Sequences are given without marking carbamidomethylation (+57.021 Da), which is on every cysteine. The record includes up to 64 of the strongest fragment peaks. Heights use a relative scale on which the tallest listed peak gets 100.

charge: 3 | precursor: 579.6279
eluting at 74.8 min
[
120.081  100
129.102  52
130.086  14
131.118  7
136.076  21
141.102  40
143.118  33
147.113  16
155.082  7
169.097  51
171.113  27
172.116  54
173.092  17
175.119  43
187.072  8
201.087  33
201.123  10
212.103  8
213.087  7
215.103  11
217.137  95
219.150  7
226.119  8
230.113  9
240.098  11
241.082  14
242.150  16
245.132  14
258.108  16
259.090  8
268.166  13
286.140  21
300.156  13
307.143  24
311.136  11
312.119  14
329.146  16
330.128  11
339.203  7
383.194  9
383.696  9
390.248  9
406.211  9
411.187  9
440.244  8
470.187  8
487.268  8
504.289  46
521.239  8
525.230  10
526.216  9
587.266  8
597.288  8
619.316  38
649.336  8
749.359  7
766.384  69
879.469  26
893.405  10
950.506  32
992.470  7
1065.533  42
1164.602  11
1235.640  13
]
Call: MLQEAVDALFDNSKR (confident)
Modifications: none
Theoretical neutral mass: 1735.8563 Da
Precursor error: +3.2 ppm
Share of listed intensity explained: 61%
Backbone bonds with an ion: 11 of 14
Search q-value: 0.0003
Source protein: DNA-directed RNA polymerase subunit beta' (rpoC, Q73JJ8)
Precursor neutral mass: 1735.862 Da
Residues the ladder does not order: M1-L2, Q3-E4, S13-K14
Annotation: 175.119 y1+; 390.248 y3+; 504.289 y4+; 619.316 y5+; 766.384 y6+; 383.696 y6++; 879.469 y7+; 950.506 y8+; 1065.533 y9+; 1164.602 y10+; 1235.640 y11+; 245.132 b2+; 487.268 y4-NH3+; 749.359 y6-NH3+; 217.137 a2+; 143.118 internal AV-CO; 171.113 internal AV; 173.092 internal EA-CO; 187.072 internal DA; 201.087 internal EA; 215.103 internal VD; 230.113 internal QE-CO; 240.098 internal QE-H2O; 242.150 internal LQ; 258.108 internal QE; 286.140 internal AVD; 300.156 internal EAV; 311.136 internal QEA-H2O; 329.146 internal QEA; 120.081 immonium F

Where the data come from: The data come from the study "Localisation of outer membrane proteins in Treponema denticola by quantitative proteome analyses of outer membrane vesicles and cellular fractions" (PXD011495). The sample was obtained from Treponema denticola ATCC 35405. Sample details: strain: ATCC 35405. Enzyme used for proteolysis: trypsin. The fragmentation method was HCD, and the measurements were made on Q Exactive.